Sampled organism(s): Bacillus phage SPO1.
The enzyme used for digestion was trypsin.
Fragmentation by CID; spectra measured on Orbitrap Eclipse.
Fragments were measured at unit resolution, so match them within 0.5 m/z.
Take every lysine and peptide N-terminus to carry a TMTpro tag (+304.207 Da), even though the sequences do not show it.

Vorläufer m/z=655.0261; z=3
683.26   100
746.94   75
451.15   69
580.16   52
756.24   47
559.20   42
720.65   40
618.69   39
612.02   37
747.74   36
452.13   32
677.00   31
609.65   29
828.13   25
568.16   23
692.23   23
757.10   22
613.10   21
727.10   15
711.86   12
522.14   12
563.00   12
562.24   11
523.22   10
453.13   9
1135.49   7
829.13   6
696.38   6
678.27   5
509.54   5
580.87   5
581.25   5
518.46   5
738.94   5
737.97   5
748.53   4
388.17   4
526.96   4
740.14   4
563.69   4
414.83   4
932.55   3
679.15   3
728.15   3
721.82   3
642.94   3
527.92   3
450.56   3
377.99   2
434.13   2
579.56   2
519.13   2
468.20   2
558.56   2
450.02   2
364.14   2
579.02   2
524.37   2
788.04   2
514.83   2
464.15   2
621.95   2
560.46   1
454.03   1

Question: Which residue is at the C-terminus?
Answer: Lysine (K).

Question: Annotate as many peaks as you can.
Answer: 683.26 b9-H2O++, 451.15 y1, 580.16 y2, 559.20 b7-H2O++, 618.69 b8++, 609.65 b8-H2O++, 828.13 y4, 568.16 b7++, 692.23 b9++, 727.10 y3, 563.00 y2-NH3, 562.24 y2-H2O, 1135.49 b7, 829.13 y4 M+1, 728.15 y3 M+1, 468.20 b5++

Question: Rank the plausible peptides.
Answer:
* EPEQFTVTFEK	secure, 99%

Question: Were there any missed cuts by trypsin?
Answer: Missed cleavages: none.

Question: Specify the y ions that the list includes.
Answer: y1, y2, y3 and y4.

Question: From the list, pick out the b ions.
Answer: b5, b7, b8 and b9.